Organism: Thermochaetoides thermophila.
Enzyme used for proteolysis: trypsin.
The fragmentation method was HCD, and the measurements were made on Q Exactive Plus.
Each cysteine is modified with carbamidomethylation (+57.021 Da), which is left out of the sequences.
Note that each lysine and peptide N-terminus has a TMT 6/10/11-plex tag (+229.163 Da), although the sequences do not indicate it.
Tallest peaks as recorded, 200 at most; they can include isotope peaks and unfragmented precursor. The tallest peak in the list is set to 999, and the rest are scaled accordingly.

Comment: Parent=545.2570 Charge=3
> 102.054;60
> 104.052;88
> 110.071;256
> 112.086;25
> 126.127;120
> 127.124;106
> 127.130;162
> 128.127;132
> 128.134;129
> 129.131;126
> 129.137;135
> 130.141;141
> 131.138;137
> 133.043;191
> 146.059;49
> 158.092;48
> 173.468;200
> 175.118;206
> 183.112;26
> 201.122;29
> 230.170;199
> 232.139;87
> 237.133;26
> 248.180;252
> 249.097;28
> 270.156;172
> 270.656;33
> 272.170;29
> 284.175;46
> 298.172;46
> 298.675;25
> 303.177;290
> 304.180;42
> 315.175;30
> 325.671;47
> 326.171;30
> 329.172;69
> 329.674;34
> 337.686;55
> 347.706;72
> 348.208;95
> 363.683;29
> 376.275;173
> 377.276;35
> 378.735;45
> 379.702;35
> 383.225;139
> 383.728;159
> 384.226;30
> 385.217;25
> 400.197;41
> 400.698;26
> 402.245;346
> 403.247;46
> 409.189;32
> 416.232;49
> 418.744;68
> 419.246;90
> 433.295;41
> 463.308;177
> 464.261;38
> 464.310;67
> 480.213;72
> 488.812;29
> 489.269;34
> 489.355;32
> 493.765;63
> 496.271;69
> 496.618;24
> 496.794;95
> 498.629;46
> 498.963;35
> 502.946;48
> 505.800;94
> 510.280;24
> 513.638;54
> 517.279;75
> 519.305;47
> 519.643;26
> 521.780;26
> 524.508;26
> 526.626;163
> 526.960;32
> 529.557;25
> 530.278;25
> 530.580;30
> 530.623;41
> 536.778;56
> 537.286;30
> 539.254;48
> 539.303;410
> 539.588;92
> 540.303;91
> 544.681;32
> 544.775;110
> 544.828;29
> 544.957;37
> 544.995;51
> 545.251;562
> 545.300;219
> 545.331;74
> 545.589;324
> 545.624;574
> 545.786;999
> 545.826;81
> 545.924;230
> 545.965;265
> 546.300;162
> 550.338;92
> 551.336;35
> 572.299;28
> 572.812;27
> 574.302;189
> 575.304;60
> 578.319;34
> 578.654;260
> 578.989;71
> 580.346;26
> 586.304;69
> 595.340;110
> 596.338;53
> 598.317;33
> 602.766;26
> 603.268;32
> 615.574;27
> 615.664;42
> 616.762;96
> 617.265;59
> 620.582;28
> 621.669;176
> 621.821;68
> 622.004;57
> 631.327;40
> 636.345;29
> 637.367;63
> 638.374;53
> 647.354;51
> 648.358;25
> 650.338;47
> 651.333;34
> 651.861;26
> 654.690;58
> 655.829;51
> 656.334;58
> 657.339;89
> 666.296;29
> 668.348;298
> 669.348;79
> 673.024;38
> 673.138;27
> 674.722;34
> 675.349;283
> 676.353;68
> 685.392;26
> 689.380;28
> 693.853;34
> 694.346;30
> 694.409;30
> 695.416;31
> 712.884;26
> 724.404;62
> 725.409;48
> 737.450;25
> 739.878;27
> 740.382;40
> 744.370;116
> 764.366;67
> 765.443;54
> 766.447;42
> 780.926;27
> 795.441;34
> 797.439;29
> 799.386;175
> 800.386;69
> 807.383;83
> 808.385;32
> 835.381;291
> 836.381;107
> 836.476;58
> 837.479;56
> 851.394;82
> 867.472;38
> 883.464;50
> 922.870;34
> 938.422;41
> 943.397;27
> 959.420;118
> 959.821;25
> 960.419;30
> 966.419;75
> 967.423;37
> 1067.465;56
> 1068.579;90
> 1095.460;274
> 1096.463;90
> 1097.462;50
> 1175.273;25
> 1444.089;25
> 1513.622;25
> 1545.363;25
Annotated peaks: y5 at 539.303; y4 at 402.245; y6 at 668.348; b6 at 835.381; y3 at 303.177; b5 at 675.349; b8 at 1095.460; immonium H at 110.071; y1 at 175.118; cleaved tag at 230.170; immonium C(cam) at 133.043; b4 at 574.302; y7 at 799.386; y5++ at 270.156; reporter ion at 127.130; reporter ion at 130.141; reporter ion at 131.138; reporter ion at 129.137; reporter ion at 128.127; reporter ion at 128.134; reporter ion at 129.131; reporter ion at 126.127; y8 at 959.420; b6 isotope at 836.381; reporter ion at 127.124; b9++ at 616.762; prec-H2O+++ isotope at 539.588; y5 isotope at 540.303; b8 isotope at 1096.463; b5-H2O at 657.339; immonium M at 104.052; y2 at 232.139; a6 at 807.383; y6 isotope at 669.348; b7 at 966.419; b3 at 517.279; y8++ at 480.213; y7 isotope at 800.386; b5 isotope at 676.353; b4 isotope at 575.304; immonium E at 102.054; b9++ isotope at 617.265; a8 at 1067.465; a5 at 647.354; b8 2nd isotope at 1097.462; b2 at 416.232; y1-NH3 at 158.092; prec-H2O+++ at 539.254; y6-H2O++ at 325.671; y6-H2O at 650.338; y4 isotope at 403.247; y3 isotope at 304.180; y7++ at 400.197; a7 at 938.422; b7 isotope at 967.423; y5++ isotope at 270.656; a6 isotope at 808.385; y6-H2O++ isotope at 326.171; y8 isotope at 960.419; b10++ at 666.296; y7++ isotope at 400.698; internal-HV at 237.133; a5 isotope at 648.358; immonium R-NH3 at 112.086; y4-NH3 at 385.217
Possible peptides:
#1 GETGTCMEHVAGR (near certain)
Mods: only the fixed ones | Chemical formula: C62[13C]4H109N20[15N]O23S2 | Calculated monoisotopic mass: 1632.7551 Da | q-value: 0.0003 | From protein: Uncharacterized protein (CTHT_0018380, G0S2T1) | Taxon: Chaetomium thermophilum